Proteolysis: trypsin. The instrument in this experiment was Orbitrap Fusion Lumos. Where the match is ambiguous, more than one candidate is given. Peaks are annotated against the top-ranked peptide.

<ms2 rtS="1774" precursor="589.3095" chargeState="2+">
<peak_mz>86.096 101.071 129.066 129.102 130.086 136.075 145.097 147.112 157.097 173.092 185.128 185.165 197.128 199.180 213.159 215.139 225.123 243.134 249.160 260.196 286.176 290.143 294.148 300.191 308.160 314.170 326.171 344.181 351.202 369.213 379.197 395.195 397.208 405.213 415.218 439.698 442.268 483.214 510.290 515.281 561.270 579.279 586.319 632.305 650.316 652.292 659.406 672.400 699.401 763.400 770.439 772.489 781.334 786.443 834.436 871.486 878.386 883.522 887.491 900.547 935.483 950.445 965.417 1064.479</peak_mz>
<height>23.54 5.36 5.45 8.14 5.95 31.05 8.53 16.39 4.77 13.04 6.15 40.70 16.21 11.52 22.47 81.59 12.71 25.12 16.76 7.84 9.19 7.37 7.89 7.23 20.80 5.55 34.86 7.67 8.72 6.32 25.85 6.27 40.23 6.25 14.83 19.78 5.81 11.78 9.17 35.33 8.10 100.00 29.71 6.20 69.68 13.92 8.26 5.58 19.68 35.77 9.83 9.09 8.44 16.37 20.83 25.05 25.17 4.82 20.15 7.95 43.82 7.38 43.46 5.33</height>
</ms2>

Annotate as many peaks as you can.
{"147.112": "y1 +K", "294.148": "y2 +M(+15.99)", "650.316": "y5 +IEN", "215.139": "b2 +TL", "129.102": "y1-H2O", "130.086": "y1-NH3", "586.319": "y5-CH4SO", "632.305": "y5-H2O", "197.128": "b2-H2O", "510.290": "b5-H2O", "314.170": "IAE internal", "86.096": "imm(L/I)"}

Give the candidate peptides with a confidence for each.
TLIAEIENM(+15.99)K
Confidence: 0.99

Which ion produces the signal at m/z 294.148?
m/z: 294.148 | Ion: y2 | Description: the last 2 residues (MK), charge 1+

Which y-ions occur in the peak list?
y1, y2 and y5.

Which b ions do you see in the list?
b2.